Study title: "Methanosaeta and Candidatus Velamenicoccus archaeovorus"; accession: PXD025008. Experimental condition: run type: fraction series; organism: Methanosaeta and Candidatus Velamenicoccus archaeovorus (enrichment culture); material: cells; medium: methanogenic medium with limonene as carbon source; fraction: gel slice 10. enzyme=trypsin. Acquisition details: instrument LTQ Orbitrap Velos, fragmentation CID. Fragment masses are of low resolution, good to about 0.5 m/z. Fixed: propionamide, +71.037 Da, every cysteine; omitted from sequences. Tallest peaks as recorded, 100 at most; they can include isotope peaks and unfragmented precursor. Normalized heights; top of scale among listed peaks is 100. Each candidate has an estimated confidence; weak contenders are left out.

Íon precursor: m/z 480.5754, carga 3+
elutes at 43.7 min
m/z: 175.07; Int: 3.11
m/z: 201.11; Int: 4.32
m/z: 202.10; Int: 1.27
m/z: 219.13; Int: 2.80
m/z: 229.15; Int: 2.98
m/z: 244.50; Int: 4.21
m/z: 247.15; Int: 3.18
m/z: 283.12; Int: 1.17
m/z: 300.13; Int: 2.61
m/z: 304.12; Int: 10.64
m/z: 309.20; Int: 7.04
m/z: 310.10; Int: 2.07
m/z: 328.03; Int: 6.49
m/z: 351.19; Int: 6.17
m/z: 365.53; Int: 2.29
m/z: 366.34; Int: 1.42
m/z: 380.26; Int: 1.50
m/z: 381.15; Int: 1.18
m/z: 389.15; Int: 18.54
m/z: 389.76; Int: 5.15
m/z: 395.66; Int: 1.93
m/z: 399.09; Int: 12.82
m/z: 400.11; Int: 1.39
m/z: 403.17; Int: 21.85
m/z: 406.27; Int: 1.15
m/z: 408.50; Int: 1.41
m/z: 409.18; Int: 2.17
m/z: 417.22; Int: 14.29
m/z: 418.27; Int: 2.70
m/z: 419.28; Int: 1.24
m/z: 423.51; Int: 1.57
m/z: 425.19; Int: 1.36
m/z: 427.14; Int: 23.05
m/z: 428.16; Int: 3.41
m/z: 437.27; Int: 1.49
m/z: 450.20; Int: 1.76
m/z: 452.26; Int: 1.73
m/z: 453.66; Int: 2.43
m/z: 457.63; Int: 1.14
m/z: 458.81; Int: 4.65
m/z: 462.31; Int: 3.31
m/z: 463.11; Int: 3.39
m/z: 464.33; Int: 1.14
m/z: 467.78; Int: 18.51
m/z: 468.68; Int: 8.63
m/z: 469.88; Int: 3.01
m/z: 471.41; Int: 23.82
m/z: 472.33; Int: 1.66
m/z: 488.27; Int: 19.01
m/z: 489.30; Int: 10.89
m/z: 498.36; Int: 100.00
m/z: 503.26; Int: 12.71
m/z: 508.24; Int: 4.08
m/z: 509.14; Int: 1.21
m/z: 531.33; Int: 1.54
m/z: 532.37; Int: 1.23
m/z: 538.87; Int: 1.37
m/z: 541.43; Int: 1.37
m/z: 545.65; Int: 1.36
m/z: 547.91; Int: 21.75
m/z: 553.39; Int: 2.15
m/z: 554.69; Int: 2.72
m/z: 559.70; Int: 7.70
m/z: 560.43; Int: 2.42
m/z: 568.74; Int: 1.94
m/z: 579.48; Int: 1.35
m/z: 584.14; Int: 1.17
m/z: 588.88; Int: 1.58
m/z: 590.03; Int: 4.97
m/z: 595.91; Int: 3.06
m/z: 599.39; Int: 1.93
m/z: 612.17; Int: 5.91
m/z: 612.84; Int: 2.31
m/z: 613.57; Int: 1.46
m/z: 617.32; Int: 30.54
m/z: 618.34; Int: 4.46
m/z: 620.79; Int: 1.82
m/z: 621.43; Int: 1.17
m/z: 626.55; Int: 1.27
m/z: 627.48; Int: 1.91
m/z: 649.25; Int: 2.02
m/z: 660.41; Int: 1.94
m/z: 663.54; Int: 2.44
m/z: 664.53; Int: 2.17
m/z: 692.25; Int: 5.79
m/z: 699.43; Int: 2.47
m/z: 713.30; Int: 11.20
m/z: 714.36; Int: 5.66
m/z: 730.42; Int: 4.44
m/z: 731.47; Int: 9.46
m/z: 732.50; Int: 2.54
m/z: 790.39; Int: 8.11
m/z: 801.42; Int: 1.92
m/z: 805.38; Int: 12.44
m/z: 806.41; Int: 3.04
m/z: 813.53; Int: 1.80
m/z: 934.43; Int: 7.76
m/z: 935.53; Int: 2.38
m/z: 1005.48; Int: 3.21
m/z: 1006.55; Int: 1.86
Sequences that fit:
* ESEVGHAIEAIER, 99%
Modifications: none; Theoretical neutral mass: 1438.7052 Da; Mass error: -0.6 ppm; Cleavages seen: 8 of 12; Measured neutral mass: 1438.704 Da; Residues the ladder does not order: E1-E3, G5-A7
Ions assigned:
y(1): 175.07
y(2): 304.12
y(3): 417.22
y(4): 488.27
y(5): 617.32
y(6): 730.42
y(9)(2+): 498.36
y(10)(2+): 547.91
y(3)-H2O: 399.09
y(6)-NH3: 713.30
b(4)-H2O: 427.14
b(8)-H2O: 805.38
b(9)-H2O: 934.43
b(9)-H2O(2+): 467.78
b(10)-H2O: 1005.48
b(10)-H2O(2+): 503.26
y(3)-H2O M+1: 400.11
y(3) M+1: 418.27
b(4)-H2O M+1: 428.16
y(5) M+1: 618.34
y(6)-NH3 M+1: 714.36
b(8)-H2O M+1: 806.41
b(9)-H2O M+1: 935.53
b(10)-H2O M+1: 1006.55